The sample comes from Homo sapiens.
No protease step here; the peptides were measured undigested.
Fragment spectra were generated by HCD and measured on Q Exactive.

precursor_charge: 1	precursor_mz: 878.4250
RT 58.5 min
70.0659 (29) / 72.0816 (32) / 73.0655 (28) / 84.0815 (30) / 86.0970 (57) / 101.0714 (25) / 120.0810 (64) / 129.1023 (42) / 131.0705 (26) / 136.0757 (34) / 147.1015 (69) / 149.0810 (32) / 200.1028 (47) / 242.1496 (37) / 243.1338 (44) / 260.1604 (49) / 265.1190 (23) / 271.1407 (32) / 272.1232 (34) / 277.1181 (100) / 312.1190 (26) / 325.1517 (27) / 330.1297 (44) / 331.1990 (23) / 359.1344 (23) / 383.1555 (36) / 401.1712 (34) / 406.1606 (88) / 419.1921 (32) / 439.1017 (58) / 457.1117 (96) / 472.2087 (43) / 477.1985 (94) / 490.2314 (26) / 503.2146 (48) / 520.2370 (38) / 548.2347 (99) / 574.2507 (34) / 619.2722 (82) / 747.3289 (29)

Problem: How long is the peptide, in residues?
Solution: Residues: 8.

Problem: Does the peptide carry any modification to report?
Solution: No, none to report.

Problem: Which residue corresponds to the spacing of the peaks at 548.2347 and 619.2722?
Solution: The residue mass of alanine (A) is 71.0371, which matches the gap of 71.0375.

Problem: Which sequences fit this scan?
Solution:
  FEEAAAQL	almost certain

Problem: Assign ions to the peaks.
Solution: 277.1181 [b2], 548.2347 [b5], 477.1985 [b4], 406.1606 [b3], 619.2722 [b6], 120.0810 [imm F], 86.0970 [imm L/I], 260.1604 [y2], 330.1297 [internal EEA], 520.2370 [a5], 242.1496 [y2-H2O], 272.1232 [internal EAA], 271.1407 [internal AAQ], 747.3289 [b7], 312.1190 [internal EEA-H2O], 101.0714 [imm Q], 331.1990 [y3]

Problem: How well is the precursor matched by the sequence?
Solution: With a calculated m/z of 878.4254, the error comes to -0.5 ppm.